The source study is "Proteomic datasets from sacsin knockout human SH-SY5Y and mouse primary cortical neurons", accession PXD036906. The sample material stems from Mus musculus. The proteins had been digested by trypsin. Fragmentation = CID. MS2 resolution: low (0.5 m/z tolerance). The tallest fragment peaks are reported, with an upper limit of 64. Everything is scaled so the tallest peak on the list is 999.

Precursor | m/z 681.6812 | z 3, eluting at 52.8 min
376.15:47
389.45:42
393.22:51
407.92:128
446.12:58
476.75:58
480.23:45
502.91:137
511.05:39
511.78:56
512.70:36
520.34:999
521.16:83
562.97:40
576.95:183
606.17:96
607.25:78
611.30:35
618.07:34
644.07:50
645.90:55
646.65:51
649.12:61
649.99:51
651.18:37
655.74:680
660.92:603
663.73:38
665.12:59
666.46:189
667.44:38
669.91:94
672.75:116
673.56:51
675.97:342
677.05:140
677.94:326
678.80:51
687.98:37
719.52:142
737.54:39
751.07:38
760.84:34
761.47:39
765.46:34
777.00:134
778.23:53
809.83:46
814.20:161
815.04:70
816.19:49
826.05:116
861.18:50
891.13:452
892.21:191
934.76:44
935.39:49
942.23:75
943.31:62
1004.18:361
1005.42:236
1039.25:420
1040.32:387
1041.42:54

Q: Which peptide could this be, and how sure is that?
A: (tmt)-DSMDVNIPQHANVAFR
Chance of being right: 0.99

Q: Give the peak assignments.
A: 407.92 = y7++, 520.34 = y9++, 562.97 = b3, 576.95 = y10++, 606.17 = y5, 677.94 = b4, 678.80 = b4 iso1, 719.52 = b11++, 777.00 = b5, 814.20 = y7, 815.04 = y7 iso1, 826.05 = b13++, 861.18 = b14++, 891.13 = b6, 892.21 = b6 iso1, 934.76 = b15++, 942.23 = y8, 1004.18 = b7, 1039.25 = y9

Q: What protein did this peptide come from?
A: Thioredoxin domain-containing protein 16 (Txndc16, Q7TN22), residues 310 to 325.

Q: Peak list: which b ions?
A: b3, b4, b5, b6, b7, b11, b13, b14 and b15.